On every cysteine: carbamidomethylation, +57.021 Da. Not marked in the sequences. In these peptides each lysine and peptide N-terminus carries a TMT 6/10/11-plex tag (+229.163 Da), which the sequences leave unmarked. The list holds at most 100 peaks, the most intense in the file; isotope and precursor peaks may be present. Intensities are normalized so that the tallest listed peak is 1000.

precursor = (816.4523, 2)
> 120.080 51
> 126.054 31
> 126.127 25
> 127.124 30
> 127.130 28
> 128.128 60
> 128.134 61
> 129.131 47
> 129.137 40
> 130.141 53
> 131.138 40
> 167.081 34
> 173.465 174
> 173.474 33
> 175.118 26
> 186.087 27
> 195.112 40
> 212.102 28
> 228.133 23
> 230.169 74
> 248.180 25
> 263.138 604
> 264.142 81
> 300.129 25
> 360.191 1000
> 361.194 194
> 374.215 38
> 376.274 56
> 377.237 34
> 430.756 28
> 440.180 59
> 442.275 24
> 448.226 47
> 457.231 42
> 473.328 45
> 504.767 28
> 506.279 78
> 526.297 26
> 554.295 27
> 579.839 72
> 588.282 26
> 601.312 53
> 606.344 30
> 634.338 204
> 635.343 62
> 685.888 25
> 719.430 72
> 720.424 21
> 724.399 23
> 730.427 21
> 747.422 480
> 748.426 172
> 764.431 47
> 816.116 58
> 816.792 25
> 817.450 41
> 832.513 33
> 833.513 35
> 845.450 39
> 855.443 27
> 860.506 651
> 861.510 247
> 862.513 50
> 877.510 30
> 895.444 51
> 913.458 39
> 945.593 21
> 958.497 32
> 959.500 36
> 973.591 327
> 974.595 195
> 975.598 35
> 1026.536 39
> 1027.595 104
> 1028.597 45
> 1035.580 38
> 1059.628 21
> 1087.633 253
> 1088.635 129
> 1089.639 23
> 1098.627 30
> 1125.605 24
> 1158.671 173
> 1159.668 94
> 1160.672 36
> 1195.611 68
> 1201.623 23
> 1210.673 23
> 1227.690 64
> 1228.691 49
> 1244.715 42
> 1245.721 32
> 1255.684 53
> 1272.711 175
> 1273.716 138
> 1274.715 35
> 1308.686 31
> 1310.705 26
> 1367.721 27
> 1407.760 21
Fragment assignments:
263.138 → y2 +PF
360.191 → y3 +P
377.237 → b1 +F
506.279 → b2 +E
634.338 → b3 +Q
747.422 → b4 +L
860.506 → b5 +L
973.591 → b6 +I
1087.633 → b7 +N
1158.671 → b8 +A
1272.711 → b9 +N
606.344 → a3
719.430 → a4
832.513 → a5
945.593 → a6
1244.715 → a9
186.087 → int NA
195.112 → int PP
212.102 → int NP
228.133 → int IN
300.129 → int NAN
120.080 → immonium F
230.169 → cleaved tag
126.127 → reporter ion
127.124 → reporter ion
127.130 → reporter ion
128.128 → reporter ion
128.134 → reporter ion
129.131 → reporter ion
129.137 → reporter ion
130.141 → reporter ion
131.138 → reporter ion
264.142 → y2 13C
361.194 → y3 13C
635.343 → b3 13C
748.426 → b4 13C
833.513 → a5 13C
861.510 → b5 13C
862.513 → b5 13C2
974.595 → b6 13C
975.598 → b6 13C2
1088.635 → b7 13C
1089.639 → b7 13C2
1159.668 → b8 13C
1160.672 → b8 13C2
1245.721 → a9 13C
1273.716 → b9 13C
1274.715 → b9 13C2
Potential peptides:
* FEQLLINANPPF	very strong, 99%
Modified residues: only the fixed ones
Chemical formula: C75[13C]4H119N16[15N]O20
Calculated mass: 1630.8922 Da
Backbone bonds with an ion: 10 of 11
Source protein: Glucanase (CTHT_0050750, G0SD43)
Residues: 465-476
Organism: Chaetomium thermophilum
Specificity: one end was not made by the enzyme
Order taken from the database: P11-F12

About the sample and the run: In terms of species, the sample is from Thermochaetoides thermophila. Sample conditions: strain: CGMCC 3.17990; material: mycelium; medium: CCM medium; time: 3 days growth; temperature: 30, 50 and 55 °C mixed in one TMT set; fraction: 15. Cleaved with trypsin. Run on Q Exactive Plus, fragmented with HCD.